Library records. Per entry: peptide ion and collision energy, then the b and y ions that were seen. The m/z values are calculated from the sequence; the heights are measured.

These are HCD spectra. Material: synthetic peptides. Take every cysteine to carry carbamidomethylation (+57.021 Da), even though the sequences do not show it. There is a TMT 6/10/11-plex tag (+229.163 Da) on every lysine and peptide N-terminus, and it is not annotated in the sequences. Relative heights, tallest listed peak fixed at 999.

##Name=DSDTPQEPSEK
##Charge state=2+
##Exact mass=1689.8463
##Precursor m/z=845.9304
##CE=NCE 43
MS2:
345.197   320 <b1>
376.276   330 <y1>
432.229   110 <b2>
505.318   100 <y2>
547.256   999 <b3>
592.350   60 <y3>
648.304   240 <b4>
689.403   609 <y4>
745.357   20 <b5>
818.446   70 <y5>
873.415   90 <b6>
946.504   20 <y6>
1002.458   90 <b7>
1043.557   100 <y7>
1144.605   30 <y8>

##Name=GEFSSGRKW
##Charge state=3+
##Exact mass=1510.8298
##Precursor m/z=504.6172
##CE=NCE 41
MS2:
205.097   50 <y1>
287.192   140 <b1>
388.242   310 <y4^2+>
416.234   999 <b2>
431.758   60 <y5^2+>
475.274   50 <y6^2+>
475.748   110 <b7^2+>
548.809   320 <y7^2+>
562.355   599 <y2>
563.303   579 <b3>
613.330   60 <y8^2+>
650.335   370 <b4>
737.367   160 <b5>
794.388   160 <b6>
949.542   100 <y6>
950.489   180 <b7>

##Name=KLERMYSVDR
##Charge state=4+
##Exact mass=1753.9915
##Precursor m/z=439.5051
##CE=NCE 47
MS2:
175.119   999 <y1>
290.146   70 <y2>
294.218   140 <b1^2+>
329.223   60 <b4^3+>
350.760   90 <b2^2+>
389.214   80 <y3>
415.281   170 <b3^2+>
463.729   20 <y7^2+>
476.246   220 <y4>
587.428   20 <b1>
639.310   120 <y5>
770.350   100 <y6>

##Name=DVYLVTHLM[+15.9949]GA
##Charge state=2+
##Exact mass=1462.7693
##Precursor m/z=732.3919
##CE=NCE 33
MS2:
294.112   180 <y3>
345.197   230 <b1>
407.196   100 <y4>
444.266   180 <b2>
529.298   849 <b7^2+>
544.255   160 <y5>
585.840   380 <b8^2+>
607.329   380 <b3>
645.302   100 <y6>
659.357   280 <b9^2+>
687.868   70 <b10^2+>
720.413   659 <b4>
819.481   689 <b5>
920.529   999 <b6>
1057.588   80 <b7>
1170.672   30 <b8>

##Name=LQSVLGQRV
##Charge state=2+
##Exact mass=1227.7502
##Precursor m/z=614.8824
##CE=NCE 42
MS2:
118.086   30 <y1>
274.187   110 <y2>
343.254   709 <b1>
402.246   50 <y3>
459.267   160 <y4>
471.313   490 <b2>
556.343   240 <b8^2+>
558.345   969 <b3>
572.352   210 <y5>
657.413   999 <b4>
671.420   90 <y6>
758.452   220 <y7>
770.497   450 <b5>
827.519   300 <b6>
886.510   350 <y8>
955.577   160 <b7>

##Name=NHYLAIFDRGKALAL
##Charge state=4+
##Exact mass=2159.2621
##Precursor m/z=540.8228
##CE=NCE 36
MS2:
132.102   30 <y1>
203.139   20 <y2>
241.140   210 <b2^2+>
316.223   20 <y3>
322.671   340 <b3^2+>
344.213   200 <b1>
379.213   120 <b4^2+>
414.732   80 <b5^2+>
479.324   170 <y7^2+>
481.272   999 <b2>
506.319   20 <y12^3+>
536.837   60 <y8^2+>
606.359   30 <y14^3+>
610.372   260 <y9^2+>
644.335   110 <b3>
653.384   20 <b13^3+>
666.914   290 <y10^2+>
702.432   899 <y11^2+>
757.419   20 <b4>
758.974   480 <y12^2+>
801.540   20 <y6>
828.457   20 <b5>
840.506   60 <y13^2+>

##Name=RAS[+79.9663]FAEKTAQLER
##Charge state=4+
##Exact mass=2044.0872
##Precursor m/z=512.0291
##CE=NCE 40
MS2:
175.119   999 <y1>
193.639   360 <b1^2+>
229.158   90 <b2^2+>
304.162   90 <y2>
312.657   50 <b3^2+>
386.271   60 <b1>
417.246   160 <y3>
421.710   30 <b5^2+>
457.308   90 <b2>
486.231   30 <b6^2+>
500.937   40 <b9^3+>
537.827   270 <y7^2+>
543.624   50 <b10^3+>
545.304   200 <y4>
581.318   30 <b11^3+>
602.348   340 <y8^2+>
616.341   290 <y5>
637.867   280 <y9^2+>
711.401   210 <y10^2+>
717.389   240 <y6>

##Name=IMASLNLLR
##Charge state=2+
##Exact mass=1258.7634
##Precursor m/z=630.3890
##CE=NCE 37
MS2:
175.119   999 <y1>
288.203   80 <y2>
343.254   549 <b1>
401.287   60 <y3>
474.295   260 <b2>
515.330   50 <y4>
545.332   230 <b3>
628.414   50 <y5>
632.364   470 <b4>
715.446   140 <y6>
745.448   350 <b5>
786.483   260 <y7>
859.491   839 <b6>
917.524   739 <y8>
972.575   330 <b7>
1085.659   140 <b8>

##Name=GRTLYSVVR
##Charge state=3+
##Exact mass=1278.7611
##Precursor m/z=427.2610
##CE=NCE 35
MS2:
175.119   979 <y1>
222.150   280 <b2^2+>
272.674   90 <b3^2+>
274.187   150 <y2>
287.192   50 <b1>
312.179   30 <y5^2+>
329.216   40 <b4^2+>
373.256   210 <y3>
410.748   120 <b5^2+>
454.264   769 <b6^2+>
460.288   999 <y4>
497.296   20 <y8^2+>
503.798   769 <b7^2+>
553.332   290 <b8^2+>
623.351   629 <y5>
657.424   10 <b4>
736.435   150 <y6>
820.488   20 <b5>
837.483   110 <y7>
907.520   70 <b6>
1006.588   40 <b7>